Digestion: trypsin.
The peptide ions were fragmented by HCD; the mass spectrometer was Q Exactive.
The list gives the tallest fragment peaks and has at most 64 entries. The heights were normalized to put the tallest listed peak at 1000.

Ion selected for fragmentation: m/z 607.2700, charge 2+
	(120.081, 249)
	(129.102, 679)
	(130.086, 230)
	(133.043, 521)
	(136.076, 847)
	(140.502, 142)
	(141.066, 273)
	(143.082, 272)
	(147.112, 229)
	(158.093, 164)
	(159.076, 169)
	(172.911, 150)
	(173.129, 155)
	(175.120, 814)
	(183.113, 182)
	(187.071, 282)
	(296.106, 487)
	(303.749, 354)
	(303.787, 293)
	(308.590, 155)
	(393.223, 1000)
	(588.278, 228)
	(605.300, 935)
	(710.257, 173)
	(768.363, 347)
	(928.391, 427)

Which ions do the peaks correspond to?
  120.081 immonium F
  133.043 immonium C(cam)
  136.076 immonium Y
  158.093 y1-NH3
  159.076 a2
  175.120 y1
  187.071 b2
  393.223 y3
  588.278 y5-NH3
  605.300 y5
  768.363 y6
  928.391 y7

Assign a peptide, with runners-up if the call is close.
ADVC(cam)YPDFAR
Confidence: very high, 99%

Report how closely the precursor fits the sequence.
Referenced to the computed m/z of 607.2690, the error is +1.7 ppm.

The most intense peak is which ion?
The ion observed at m/z 393.223 is y3. It represents the last 3 residues (FAR), charge 1+.